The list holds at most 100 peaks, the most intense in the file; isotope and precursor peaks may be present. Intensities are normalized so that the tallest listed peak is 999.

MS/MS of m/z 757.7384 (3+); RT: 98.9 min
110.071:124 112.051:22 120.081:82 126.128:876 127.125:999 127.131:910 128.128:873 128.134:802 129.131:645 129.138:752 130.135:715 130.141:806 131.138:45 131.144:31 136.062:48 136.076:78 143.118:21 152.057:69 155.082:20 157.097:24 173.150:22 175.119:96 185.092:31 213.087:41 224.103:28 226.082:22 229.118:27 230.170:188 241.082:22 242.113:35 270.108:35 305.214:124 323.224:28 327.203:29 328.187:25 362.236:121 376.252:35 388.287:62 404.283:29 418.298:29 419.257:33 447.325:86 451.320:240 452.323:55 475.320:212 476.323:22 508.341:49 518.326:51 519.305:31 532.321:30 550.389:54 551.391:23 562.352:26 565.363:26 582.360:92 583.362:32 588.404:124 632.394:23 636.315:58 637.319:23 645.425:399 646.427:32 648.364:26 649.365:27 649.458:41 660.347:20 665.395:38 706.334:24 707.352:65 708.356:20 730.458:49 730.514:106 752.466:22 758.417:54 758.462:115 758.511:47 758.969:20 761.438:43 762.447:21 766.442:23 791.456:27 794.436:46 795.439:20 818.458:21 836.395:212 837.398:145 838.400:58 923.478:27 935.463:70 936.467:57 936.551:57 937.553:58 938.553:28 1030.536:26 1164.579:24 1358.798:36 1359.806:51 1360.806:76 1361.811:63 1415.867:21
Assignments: 451.320: y1, 582.360: y2, 752.466: y4, 936.551: y6, 519.305: y7^2, 818.458: y13^2, 636.315: b3, 707.352: b4, 836.395: b5, 935.463: b6, 1030.536: b7-H2O, 305.214: intact tag, 126.128: reporter ion, 127.125: reporter ion, 127.131: reporter ion, 128.128: reporter ion, 128.134: reporter ion, 129.131: reporter ion, 129.138: reporter ion, 130.135: reporter ion, 130.141: reporter ion, 131.138: reporter ion, 131.144: reporter ion, 452.323: y1 isotope, 583.362: y2 isotope, 637.319: b3 isotope, 708.356: b4 isotope, 837.398: b5 isotope, 838.400: b5 2nd isotope, 936.467: b6 isotope, 937.553: y6 isotope, 938.553: y6 2nd isotope
ID: [TMTpro]-SEDAEVLDATPSGIMK[TMTpro]
Confidence: almost certain, 99%
Mods: a TMTpro tag on the N-terminus and a TMTpro tag on K16 | Chemical formula: C85[13C]14H165N19[15N]4O34S | Precursor error: -1.2 ppm | Share of listed intensity explained: 71% | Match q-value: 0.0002 | From protein: WD repeat-containing protein 44 (WDR44, Q5JSH3) | Species: Homo sapiens | Residues whose order the peaks leave open: S1-D3, L7-A9, P11-S12, G13-I14

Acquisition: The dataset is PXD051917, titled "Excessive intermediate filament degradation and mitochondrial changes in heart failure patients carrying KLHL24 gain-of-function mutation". Origin (species): Homo sapiens. Digest: trypsin. Instrument: Orbitrap Exploris 480, HCD.